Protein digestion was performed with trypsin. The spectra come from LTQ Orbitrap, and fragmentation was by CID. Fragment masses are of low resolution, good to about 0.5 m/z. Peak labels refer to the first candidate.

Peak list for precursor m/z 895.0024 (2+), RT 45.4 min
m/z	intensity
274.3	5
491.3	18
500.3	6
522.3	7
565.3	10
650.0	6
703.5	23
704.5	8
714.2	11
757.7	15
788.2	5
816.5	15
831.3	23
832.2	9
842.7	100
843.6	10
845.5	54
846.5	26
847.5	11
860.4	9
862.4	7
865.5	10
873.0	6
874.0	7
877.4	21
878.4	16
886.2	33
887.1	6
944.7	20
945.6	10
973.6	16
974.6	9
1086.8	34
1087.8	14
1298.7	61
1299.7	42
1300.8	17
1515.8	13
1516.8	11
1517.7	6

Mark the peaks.
274.3 -> y2+ +VR, 500.3 -> y4+ +PE, 845.5 -> y7+ +PFT, 973.6 -> y8+ +K, 1086.8 -> y9+ +L, 1298.7 -> y11+ +PD, 650.0 -> y11++, 714.2 -> y12++ +K, 757.7 -> y13++ +S, 831.3 -> y14++ +F, 491.3 -> b4+, 703.5 -> b6+ +PD, 816.5 -> b7+ +L, 944.7 -> b8+ +K, 1515.8 -> b13+, 886.2 -> prec-H2O++, 704.5 -> b6+ M+1, 846.5 -> y7+ M+1, 945.6 -> b8+ M+1, 974.6 -> y8+ M+1, 1087.8 -> y9+ M+1, 1299.7 -> y11+ M+1, 1516.8 -> b13+ M+1

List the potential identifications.
KFSKPDLKPFTPEVR (secure, 99%)

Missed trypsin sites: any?
1 (after K1).